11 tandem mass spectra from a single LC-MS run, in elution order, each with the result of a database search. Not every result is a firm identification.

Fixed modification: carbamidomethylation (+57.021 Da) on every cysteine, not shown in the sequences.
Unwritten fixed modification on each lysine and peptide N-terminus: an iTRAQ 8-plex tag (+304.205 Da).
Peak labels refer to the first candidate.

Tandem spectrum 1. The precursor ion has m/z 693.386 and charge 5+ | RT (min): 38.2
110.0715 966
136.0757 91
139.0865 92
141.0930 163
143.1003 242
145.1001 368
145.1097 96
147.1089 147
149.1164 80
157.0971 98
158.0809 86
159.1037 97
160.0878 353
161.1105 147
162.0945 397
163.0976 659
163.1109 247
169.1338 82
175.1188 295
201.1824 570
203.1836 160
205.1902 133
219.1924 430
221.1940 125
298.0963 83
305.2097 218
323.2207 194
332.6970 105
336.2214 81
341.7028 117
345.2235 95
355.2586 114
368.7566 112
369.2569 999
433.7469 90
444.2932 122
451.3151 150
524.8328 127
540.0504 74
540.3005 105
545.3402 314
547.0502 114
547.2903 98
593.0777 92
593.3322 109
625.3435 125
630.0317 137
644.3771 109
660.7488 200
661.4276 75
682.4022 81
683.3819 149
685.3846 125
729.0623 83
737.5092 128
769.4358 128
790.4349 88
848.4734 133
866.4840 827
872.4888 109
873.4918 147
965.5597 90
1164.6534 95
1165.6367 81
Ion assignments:
* 175.12 = y1 +R
* 345.22 = y3 +VA
* 444.29 = y4 +V
* 545.34 = y5 +T
* 682.40 = y6 +H
* 341.70 = y6++
* 769.44 = y7 +S
* 866.48 = y8 +P
* 433.75 = y8++
* 965.56 = y9 +V
* 1164.65 = y11 +AQ
* 737.51 = b1 +K
* 369.26 = b1++
* 524.83 = b4++ +PVD
* 630.03 = b8+++
* 683.38 = b9+++ +C
* 729.06 = b10+++ +H
* 790.43 = b12+++ +LA
* 332.70 = y6-H2O++
* 848.47 = y8-H2O
* 298.10 = int CH
* 110.07 = H immonium
* 136.08 = Y immonium
* 305.21 = cleaved tag
Possible sequences: {"KPVDEYKDCHLAQVPSHTVVAR via the M+1 peak": 0.95}
Chemical formula: C132[13C]21H249N42[15N]3O43S

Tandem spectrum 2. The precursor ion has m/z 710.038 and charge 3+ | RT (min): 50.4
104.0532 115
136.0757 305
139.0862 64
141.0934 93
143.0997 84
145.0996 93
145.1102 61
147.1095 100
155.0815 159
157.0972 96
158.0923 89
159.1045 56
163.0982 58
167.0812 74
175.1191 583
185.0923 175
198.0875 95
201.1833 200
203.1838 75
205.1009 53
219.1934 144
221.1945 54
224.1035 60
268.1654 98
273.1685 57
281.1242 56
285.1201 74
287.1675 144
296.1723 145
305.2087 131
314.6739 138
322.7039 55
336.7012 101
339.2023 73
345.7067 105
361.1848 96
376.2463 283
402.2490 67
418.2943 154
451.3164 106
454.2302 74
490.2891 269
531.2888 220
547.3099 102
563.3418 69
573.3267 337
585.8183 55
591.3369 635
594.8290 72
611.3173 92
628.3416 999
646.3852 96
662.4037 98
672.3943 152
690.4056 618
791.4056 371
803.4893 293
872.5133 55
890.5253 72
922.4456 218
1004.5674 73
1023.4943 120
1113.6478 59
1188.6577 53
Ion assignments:
* 175.12 = y1 +R
* 361.18 = y3 +AD
* 531.29 = y5 +GI
* 628.34 = y6 +P
* 314.67 = y6++
* 791.41 = y7 +Y
* 922.45 = y8 +M
* 1023.49 = y9 +T
* 376.25 = b1 +A
* 490.29 = b2 +N
* 591.34 = b3 +T
* 690.41 = b4 +V
* 803.49 = b5 +L
* 890.53 = b6 +S
* 1004.57 = b8 +GG
* 158.09 = y1-NH3
* 611.32 = y6-NH3
* 573.33 = b3-H2O
* 672.39 = b4-H2O
* 872.51 = b6-H2O
* 1188.66 = b10-H2O
* 563.34 = a3
* 155.08 = int PG
* 268.17 = int PGI
* 339.20 = int PGIA
* 454.23 = int PGIAD
* 104.05 = M immonium
* 136.08 = Y immonium
Possible sequences: {"ANTVLSGGTTMYPGIADR": 0.99}
Chemical formula: C84[13C]7H150N25[15N]O30S
Peptide ends: one end was not made by the enzyme

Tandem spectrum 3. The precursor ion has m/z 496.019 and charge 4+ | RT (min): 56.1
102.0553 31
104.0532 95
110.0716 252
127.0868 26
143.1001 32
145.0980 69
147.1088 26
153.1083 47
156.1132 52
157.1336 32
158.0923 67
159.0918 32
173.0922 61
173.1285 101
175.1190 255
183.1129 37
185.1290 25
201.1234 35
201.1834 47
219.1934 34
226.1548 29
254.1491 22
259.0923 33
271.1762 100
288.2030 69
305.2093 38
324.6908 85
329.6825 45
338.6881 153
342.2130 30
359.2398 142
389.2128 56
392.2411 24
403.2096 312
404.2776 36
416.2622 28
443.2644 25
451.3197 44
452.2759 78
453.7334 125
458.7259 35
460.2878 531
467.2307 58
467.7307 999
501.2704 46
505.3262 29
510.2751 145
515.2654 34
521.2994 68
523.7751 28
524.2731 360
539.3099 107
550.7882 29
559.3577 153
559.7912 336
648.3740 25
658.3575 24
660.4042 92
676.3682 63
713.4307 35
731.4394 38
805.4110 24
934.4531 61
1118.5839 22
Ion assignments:
* 175.12 = y1 +R
* 288.20 = y2 +L
* 359.24 = y3 +A
* 460.29 = y4 +T
* 559.36 = y5 +V
* 660.40 = y6 +T
* 731.44 = y7 +A
* 452.28 = b1 +F
* 539.31 = b2 +S
* 676.37 = b3 +H
* 338.69 = b3++
* 805.41 = b4 +E
* 403.21 = b4++
* 934.45 = b5 +E
* 467.73 = b5++
* 524.27 = b6++ +I
* 1118.58 = b7 +A
* 559.79 = b7++
* 158.09 = y1-NH3
* 271.18 = y2-NH3
* 342.21 = y3-NH3
* 443.26 = y4-NH3
* 713.43 = y7-H2O
* 521.30 = b2-H2O
* 658.36 = b3-H2O
* 329.68 = b3-H2O++
* 458.73 = b5-H2O++
* 515.27 = b6-H2O++
* 550.79 = b7-H2O++
* 648.37 = a3
* 145.10 = int AT-CO
* 157.13 = int IA-CO
* 173.09 = int AT
* 173.13 = int TV-CO
* 183.11 = int TV-H2O
* 185.13 = int IA
* 201.12 = int TV
* 259.09 = int EE
* 102.06 = E immonium
* 104.05 = M immonium
* 110.07 = H immonium
* 305.21 = cleaved tag
Possible sequences: {"FSHEEIAMATVTALR via the M+1 peak": 0.99}
Chemical formula: C80[13C]7H142N23[15N]O26S

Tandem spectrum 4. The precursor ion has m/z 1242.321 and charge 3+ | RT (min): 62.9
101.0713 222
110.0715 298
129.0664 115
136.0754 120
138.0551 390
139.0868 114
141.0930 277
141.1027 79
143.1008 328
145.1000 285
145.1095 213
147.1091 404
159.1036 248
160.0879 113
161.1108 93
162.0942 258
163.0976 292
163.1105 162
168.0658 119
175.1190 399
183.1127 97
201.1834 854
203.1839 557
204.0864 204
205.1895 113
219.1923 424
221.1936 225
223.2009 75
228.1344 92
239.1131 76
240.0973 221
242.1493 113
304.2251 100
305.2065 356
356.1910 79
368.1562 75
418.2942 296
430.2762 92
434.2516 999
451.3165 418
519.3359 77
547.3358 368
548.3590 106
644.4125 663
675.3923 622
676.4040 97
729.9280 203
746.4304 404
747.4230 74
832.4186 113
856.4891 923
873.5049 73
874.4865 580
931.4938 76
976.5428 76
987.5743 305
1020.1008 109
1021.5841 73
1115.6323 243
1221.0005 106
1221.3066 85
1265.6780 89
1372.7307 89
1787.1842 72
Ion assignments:
* 175.12 = y1 +R
* 430.28 = y4 +AAL
* 644.41 = y6 +LT
* 856.49 = y8 +PD
* 434.25 = b1 +E
* 547.34 = b2 +L
* 675.39 = b3 +Q
* 746.43 = b4 +A
* 874.49 = b5 +Q
* 987.57 = b6 +L
* 1115.63 = b7 +Q
* 1372.73 = b9 +EQ
* 519.34 = a2
* 356.19 = int QQV
* 101.07 = Q immonium
Possible sequences: {"ELQAQLQEQQVQVEMDM[Oxidation]SKPDLTAALR via the M+1 peak": 0.45, "ELQAQLQEQQVQVEM[Oxidation]DMSKPDLTAALR via the M+1 peak": 0.40}
The peaks do not settle the modification site.

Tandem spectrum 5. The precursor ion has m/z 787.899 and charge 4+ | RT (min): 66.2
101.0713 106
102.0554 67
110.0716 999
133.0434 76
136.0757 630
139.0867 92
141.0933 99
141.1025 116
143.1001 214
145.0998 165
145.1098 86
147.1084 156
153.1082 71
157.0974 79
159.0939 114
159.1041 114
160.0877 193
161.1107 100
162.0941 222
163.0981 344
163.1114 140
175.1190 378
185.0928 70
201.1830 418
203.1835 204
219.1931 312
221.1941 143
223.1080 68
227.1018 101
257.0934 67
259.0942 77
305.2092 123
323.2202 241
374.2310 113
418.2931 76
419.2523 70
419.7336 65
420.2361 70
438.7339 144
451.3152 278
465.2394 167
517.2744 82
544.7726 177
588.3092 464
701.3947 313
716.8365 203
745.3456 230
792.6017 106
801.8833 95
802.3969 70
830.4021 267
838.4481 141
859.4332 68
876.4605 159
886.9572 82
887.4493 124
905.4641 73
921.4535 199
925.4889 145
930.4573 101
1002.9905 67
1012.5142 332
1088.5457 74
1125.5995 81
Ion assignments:
* 175.12 = y1 +R
* 517.27 = y4 +NVE
* 588.31 = y5 +A
* 701.39 = y6 +I
* 838.45 = y7 +H
* 419.73 = y7++
* 925.49 = y8 +S
* 1012.51 = y9 +S
* 1125.60 = y10 +L
* 419.25 = b1 +N
* 876.46 = b4 +WRD
* 438.73 = b4++
* 1088.55 = b6 +PD
* 544.77 = b6++
* 716.84 = b9++ +QTD
* 745.35 = b10++ +G
* 801.88 = b11++ +L
* 830.40 = b12++ +G
* 886.96 = b13++ +L
* 930.46 = b14++ +S
* 859.43 = b4-NH3
* 921.45 = b14-H2O++
* 1002.99 = b15-H2O++
* 101.07 = Q immonium
* 102.06 = E immonium
* 110.07 = H immonium
* 136.08 = Y immonium
* 159.09 = W immonium
* 305.21 = cleaved tag
* 420.24 = y7++ isotope
Possible sequences: {"NWRDPDQTDGLGLSYLSSHIANVER via the M+1 peak": 0.99}
Chemical formula: C129[13C]7H211N40[15N]O45

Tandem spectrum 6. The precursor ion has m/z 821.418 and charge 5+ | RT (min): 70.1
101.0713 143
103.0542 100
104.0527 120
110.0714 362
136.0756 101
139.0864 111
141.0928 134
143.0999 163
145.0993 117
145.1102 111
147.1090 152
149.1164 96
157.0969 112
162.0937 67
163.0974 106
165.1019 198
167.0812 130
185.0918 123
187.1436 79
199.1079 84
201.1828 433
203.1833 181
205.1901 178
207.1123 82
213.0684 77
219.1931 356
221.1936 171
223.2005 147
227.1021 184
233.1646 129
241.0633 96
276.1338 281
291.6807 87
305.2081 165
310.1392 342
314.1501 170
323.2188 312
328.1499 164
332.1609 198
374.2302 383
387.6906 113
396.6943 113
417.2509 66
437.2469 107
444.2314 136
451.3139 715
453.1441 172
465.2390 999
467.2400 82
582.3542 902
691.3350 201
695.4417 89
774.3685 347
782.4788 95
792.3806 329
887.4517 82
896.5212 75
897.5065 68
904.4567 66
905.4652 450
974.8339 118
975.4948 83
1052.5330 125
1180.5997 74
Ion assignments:
* 451.31 = y1 +K
* 582.35 = y2 +M
* 291.68 = y2++
* 695.44 = y3 +I
* 782.48 = y4 +S
* 896.52 = y5 +N
* 310.14 = int PET-H2O
* 314.15 = int PSF-H2O
* 328.15 = int PET
* 332.16 = int PSF
* 101.07 = Q immonium
* 104.05 = M immonium
* 110.07 = H immonium
* 136.08 = Y immonium
Possible sequences: {"FRCPETLFQPSFIGMESAGIHETTYNSIMK via the M+3 peak": 0.55}

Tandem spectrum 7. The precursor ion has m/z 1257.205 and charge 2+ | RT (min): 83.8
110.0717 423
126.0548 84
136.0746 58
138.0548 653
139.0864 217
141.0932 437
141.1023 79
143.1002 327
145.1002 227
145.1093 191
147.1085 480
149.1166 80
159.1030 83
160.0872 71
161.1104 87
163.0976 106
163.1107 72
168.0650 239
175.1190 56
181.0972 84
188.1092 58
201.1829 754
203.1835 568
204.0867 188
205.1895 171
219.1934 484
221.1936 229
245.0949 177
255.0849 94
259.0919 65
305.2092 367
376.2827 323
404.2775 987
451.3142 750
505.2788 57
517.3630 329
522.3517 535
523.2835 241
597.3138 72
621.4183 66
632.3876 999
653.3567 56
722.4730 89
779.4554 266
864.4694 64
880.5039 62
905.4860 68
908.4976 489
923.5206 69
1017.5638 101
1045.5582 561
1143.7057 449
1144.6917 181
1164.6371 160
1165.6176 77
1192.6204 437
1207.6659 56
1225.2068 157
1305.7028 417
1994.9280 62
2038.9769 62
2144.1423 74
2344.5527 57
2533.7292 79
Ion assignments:
* 451.31 = y1 +K
* 522.35 = y2 +A
* 621.42 = y3 +V
* 722.47 = y4 +T
* 404.28 = b1 +V
* 517.36 = b2 +L
* 632.39 = b3 +D
* 779.46 = b4 +F
* 908.50 = b5 +E
* 1045.56 = b6 +H
* 1192.62 = b7 +F
* 1305.70 = b8 +L
* 653.36 = b8++
* 376.28 = a1
* 880.50 = a5
* 1017.56 = a6
* 245.09 = int PM[Oxidation]
* 110.07 = H immonium
* 305.21 = cleaved tag
Possible sequences: {"VLDFEHFLPM[Oxidation]LQTVAK via the M+1 peak": 0.85, "VLDFEHFLP[Oxidation]MLQTVAK via the M+1 peak": 0.10}
The peaks do not settle the modification site.
Chemical formula: C103[13C]14H186N26[15N]2O30S

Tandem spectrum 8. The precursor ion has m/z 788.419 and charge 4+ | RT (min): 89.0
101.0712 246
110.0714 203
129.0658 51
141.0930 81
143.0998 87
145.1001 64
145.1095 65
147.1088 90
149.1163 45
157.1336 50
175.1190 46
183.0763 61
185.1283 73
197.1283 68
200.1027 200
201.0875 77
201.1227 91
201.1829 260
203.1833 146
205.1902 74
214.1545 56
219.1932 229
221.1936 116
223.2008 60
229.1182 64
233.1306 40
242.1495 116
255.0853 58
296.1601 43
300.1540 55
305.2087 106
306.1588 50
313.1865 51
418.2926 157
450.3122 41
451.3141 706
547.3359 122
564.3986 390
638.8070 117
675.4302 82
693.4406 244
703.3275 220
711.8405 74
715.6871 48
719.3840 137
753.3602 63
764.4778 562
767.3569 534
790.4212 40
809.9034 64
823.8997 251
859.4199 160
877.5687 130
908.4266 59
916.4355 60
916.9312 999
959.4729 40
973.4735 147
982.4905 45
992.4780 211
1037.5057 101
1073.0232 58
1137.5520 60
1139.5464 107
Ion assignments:
* 451.31 = y1 +K
* 564.40 = y2 +L
* 693.44 = y3 +E
* 764.48 = y4 +A
* 877.57 = y5 +I
* 418.29 = b1 +L
* 547.34 = b2 +E
* 719.38 = b4 +GD
* 790.42 = b5 +A
* 992.48 = b7 +SD
* 1139.55 = b8 +F
* 638.81 = b9++ +H
* 703.33 = b10++ +E
* 767.36 = b11++ +Q
* 823.90 = b12++ +I
* 859.42 = b13++ +A
* 916.93 = b14++ +D
* 973.47 = b15++ +L
* 1037.51 = b16++ +Q
* 1073.02 = b17++ +A
* 675.43 = y3-H2O
* 908.43 = b14-NH3++
* 157.13 = int IA-CO
* 183.08 = int AE-H2O
* 185.13 = int IA
* 200.10 = int QA
* 201.09 = int AE
* 201.12 = int DL-CO
* 214.15 = int QI-CO
* 229.12 = int DL
* 242.15 = int QI
* 300.15 = int IAD
* 313.19 = int QIA
* 101.07 = Q immonium
* 110.07 = H immonium
* 305.21 = cleaved tag
Possible sequences: {"LEGDASDFHEQIADLQAQIAELK via the M+1 peak": 0.98}
Chemical formula: C124[13C]14H221N35[15N]2O46

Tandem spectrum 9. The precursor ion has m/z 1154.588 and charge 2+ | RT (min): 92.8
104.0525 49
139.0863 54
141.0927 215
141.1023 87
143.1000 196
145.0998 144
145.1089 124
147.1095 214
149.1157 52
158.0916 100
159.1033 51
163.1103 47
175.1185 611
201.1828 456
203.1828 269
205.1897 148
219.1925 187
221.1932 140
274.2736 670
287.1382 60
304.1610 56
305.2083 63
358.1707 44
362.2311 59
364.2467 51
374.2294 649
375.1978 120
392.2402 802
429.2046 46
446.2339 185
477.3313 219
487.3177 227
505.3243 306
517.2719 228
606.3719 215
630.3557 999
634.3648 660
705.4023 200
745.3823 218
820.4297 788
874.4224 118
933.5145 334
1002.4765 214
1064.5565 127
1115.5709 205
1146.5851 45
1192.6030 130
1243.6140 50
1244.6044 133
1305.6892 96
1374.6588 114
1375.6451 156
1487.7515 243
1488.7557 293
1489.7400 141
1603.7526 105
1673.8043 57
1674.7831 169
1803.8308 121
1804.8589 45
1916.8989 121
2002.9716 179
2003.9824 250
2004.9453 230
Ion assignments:
* 175.12 = y1 +R
* 304.16 = y2 +E
* 375.20 = y3 +A
* 446.23 = y4 +A
* 517.27 = y5 +A
* 630.36 = y6 +L
* 745.38 = y7 +D
* 874.42 = y8 +E
* 1002.48 = y9 +Q
* 1115.57 = y10 +L
* 1243.61 = y11 +Q
* 1374.66 = y12 +M
* 1487.75 = y13 +L
* 1673.80 = y15 +AD
* 392.24 = b1 +S
* 505.32 = b2 +L
* 634.36 = b3 +E
* 705.40 = b4 +A
* 820.43 = b5 +D
* 933.51 = b6 +L
* 1064.56 = b7 +M
* 1192.60 = b8 +Q
* 1305.69 = b9 +L
* 2003.98 = b16
* 158.09 = y1-NH3
* 287.14 = y2-NH3
* 358.17 = y3-NH3
* 429.20 = y4-NH3
* 487.32 = b2-H2O
* 364.25 = a1
* 477.33 = a2
* 606.37 = a3
* 104.05 = M immonium
* 305.21 = cleaved tag
* 1488.76 = y13 isotope
Possible sequences: {"SLEADLMQLQEDLAAAER via the M+1 peak": 0.90}
Chemical formula: C90[13C]7H163N26[15N]O35S

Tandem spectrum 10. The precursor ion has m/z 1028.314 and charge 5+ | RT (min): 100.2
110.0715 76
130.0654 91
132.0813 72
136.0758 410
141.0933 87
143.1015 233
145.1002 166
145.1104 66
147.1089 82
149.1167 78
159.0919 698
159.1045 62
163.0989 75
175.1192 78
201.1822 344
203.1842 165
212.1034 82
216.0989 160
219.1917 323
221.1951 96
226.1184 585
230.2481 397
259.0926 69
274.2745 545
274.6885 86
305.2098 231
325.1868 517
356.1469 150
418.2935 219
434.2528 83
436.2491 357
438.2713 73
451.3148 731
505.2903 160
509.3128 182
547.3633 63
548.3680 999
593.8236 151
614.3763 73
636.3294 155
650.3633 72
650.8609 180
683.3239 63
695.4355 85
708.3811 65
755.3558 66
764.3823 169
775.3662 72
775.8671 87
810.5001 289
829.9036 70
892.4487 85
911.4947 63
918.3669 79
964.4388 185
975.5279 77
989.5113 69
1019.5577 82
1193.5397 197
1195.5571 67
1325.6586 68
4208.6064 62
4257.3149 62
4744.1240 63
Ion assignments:
* 451.31 = y1 +K
* 548.37 = y2 +P
* 274.69 = y2++
* 695.44 = y3 +F
* 434.25 = b1 +E
* 505.29 = b2 +A
* 636.33 = b3 +M
* 764.38 = b4 +Q
* 892.45 = b5 +Q
* 1193.54 = b8 +ADD
* 325.19 = int VPQ
* 438.27 = int PQVI
* 683.32 = int PEEIVD
* 110.07 = H immonium
* 136.08 = Y immonium
* 159.09 = W immonium
* 305.21 = cleaved tag
Possible sequences: {"EAMQQADDWLGVPQVIAPEEIVDPNVDEHSVMTYLSQ[Deamidated]FPK via the M+2 peak": 0.35, "EAMQQADDWLGVPQVIAPEEIVDPNVDEHSVMTYLSQFPK via the M+3 peak": 0.10, "EAMQQADDWLGVPQVIAPEEIVDPN[Deamidated]VDEHSVMTYLSQFPK via the M+2 peak": 0.10}
Deamidation and a 13C precursor both add about 1 Da.

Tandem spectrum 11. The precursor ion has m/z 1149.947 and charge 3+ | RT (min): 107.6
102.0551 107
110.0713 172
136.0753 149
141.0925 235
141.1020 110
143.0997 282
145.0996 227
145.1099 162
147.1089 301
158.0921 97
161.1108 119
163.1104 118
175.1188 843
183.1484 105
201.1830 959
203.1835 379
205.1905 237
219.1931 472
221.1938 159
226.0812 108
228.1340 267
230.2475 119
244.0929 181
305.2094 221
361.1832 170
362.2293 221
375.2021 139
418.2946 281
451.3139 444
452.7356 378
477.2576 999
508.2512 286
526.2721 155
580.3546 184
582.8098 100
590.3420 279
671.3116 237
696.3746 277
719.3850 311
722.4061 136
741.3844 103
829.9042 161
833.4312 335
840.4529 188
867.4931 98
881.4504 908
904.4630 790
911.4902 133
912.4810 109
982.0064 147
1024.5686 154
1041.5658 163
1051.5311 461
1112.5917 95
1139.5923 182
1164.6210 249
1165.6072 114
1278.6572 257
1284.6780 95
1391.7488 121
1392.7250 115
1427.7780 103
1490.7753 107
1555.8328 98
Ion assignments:
* 175.12 = y1 +R
* 361.18 = y3 +AD
* 508.25 = y4 +F
* 671.31 = y5 +Y
* 881.45 = y7 +PL
* 1427.78 = y9 +NK
* 1555.83 = y10 +Q
* 362.23 = b1 +G
* 477.26 = b2 +D
* 590.34 = b3 +L
* 719.39 = b4 +E
* 833.43 = b5 +N
* 904.46 = b6 +A
* 1051.53 = b7 +F
* 1164.62 = b8 +L
* 1278.66 = b9 +N
* 1391.75 = b10 +L
* 158.09 = y1-NH3
* 226.08 = int EN-H2O
* 228.13 = int LN
* 244.09 = int EN
* 375.20 = int FLN
* 102.06 = E immonium
* 136.08 = Y immonium
* 305.21 = cleaved tag
Possible sequences: {"GDLENAFLNLVQCIQNKPLYFADR via the M+1 peak": 0.95}
Chemical formula: C141[13C]14H244N40[15N]2O44S

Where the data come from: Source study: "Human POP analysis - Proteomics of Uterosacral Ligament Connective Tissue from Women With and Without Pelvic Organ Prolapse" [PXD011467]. The sample comes from Homo sapiens. The study looks for proteins that differ in uterosacral ligament connective tissue between women with pelvic organ prolapse and control women. Tissue from four prolapse patients and four controls was labelled with iTRAQ, and the labelled samples were pooled and analysed together; candidates were checked by western blot. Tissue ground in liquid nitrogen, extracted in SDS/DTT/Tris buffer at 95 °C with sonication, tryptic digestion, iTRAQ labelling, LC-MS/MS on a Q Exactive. Conditions of this sample: material: uterosacral ligament connective tissue. The protease here was trypsin. The peptides were measured on Q Exactive.